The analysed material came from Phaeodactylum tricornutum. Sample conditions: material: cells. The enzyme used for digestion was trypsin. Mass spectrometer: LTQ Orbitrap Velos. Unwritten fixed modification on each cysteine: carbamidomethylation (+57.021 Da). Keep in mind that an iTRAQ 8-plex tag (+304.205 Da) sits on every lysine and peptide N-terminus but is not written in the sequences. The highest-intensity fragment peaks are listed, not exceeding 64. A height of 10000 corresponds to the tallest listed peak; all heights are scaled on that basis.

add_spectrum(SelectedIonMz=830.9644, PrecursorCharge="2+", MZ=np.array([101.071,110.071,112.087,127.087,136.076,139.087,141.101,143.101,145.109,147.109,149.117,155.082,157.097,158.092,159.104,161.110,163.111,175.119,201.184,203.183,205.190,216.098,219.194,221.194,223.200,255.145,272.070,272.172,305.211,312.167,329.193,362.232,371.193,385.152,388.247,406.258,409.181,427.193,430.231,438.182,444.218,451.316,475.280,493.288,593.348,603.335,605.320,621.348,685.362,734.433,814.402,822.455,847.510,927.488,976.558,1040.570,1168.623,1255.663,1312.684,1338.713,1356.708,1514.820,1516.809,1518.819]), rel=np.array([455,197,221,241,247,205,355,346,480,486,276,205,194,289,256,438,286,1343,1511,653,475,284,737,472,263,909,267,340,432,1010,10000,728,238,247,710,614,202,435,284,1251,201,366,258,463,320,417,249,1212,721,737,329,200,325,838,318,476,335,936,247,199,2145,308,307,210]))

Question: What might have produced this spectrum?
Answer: TSQILEQLDGPR
Probability correct: 0.99

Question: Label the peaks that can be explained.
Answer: {"329.193": "y(3)", "175.119": "y(1)", "621.348": "b(3)", "312.167": "y(3)-NH3", "1255.663": "y(11)", "255.145": "y(2)-NH3", "927.488": "y(8)", "734.433": "b(4)", "685.362": "y(6)", "406.258": "b(1)", "1040.570": "y(9)", "493.288": "b(2)", "101.071": "imm. Q", "427.193": "y(4)-NH3", "305.211": "tag ion", "603.335": "b(3)-H2O", "272.172": "y(2)", "1168.623": "y(10)", "814.402": "y(7)", "847.510": "b(5)", "593.348": "a(3)", "976.558": "b(6)", "158.092": "y(1)-NH3", "216.098": "SQ internal", "475.280": "b(2)-H2O", "127.087": "GP-CO internal", "371.193": "LEQ internal", "112.087": "imm. R-NH3", "155.082": "GP internal", "444.218": "y(4)", "822.455": "prec-NH3++"}

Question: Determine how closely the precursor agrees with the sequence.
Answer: The calculated m/z equals 830.9622; accordingly, the error equals +2.6 ppm.